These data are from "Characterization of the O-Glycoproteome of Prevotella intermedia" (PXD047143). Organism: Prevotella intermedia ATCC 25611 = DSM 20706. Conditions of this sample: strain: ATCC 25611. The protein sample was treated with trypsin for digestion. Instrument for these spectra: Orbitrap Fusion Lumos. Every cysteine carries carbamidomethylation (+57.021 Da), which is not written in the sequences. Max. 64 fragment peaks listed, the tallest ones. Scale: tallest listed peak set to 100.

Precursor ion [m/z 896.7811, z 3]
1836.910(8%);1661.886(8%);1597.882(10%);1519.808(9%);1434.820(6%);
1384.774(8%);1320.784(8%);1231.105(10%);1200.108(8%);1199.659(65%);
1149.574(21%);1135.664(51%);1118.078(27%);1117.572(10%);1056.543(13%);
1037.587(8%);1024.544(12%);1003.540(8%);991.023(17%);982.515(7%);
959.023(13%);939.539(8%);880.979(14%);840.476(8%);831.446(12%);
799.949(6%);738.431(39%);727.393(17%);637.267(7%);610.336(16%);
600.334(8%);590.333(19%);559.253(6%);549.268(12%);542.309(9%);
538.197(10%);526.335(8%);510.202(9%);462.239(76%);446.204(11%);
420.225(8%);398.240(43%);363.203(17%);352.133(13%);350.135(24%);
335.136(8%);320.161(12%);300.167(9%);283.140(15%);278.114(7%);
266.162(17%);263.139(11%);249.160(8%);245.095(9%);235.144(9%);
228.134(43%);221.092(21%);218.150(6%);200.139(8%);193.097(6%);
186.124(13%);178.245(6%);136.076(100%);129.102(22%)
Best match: GGIYGEMGYVYNGKPVYLHKPM[Oxidation]AK
Match confidence: low, 50%
Alternatives: GGLYGEMGYVYNGKPVYLHKPM[Oxidation]AK, low, 50%
Interpreted peaks (first sequence): 129.10 -> y1-H2O, 136.08 -> imm(Y), 186.12 -> internal GK, 193.10 -> internal YG-CO, 200.14 -> a3, 218.15 -> y2, 221.09 -> internal YG, 228.13 -> b3, 235.14 -> internal YV-CO, 245.10 -> internal PM[Oxidation], 263.14 -> internal YV, 266.16 -> internal HK, 278.11 -> internal YN, 300.17 -> internal NGK, 320.16 -> internal GYV, 335.14 -> internal YNG, 350.14 -> internal YGE, 352.13 -> internal MGY, 398.24 -> y4-CH4SO, 462.24 -> y4, 526.34 -> y5-CH4SO, 542.31 -> internal YLHK, 559.25 -> b6-H2O, 590.33 -> y5, 600.33 -> y10++, 610.34 -> internal PVYLH, 727.39 -> y6, 738.43 -> internal PVYLHK, 831.45 -> y14++, 840.48 -> y7, 880.98 -> y15++, 939.54 -> y8-CH4SO, 959.02 -> y17-CH4SO++, 982.52 -> y17-NH3++, 991.02 -> y17++, 1003.54 -> y8, 1024.54 -> y18-CH4SO++, 1056.54 -> y18++, 1117.57 -> y20-CH4SO++, 1118.08 -> y20-CH4SO++ M+1, 1135.66 -> y10-CH4SO, 1149.57 -> y20++, 1199.66 -> y10, 1231.11 -> y21++, 1320.78 -> y12-CH4SO, 1384.77 -> y12, 1434.82 -> y13-CH4SO, 1597.88 -> y14-CH4SO, 1661.89 -> y14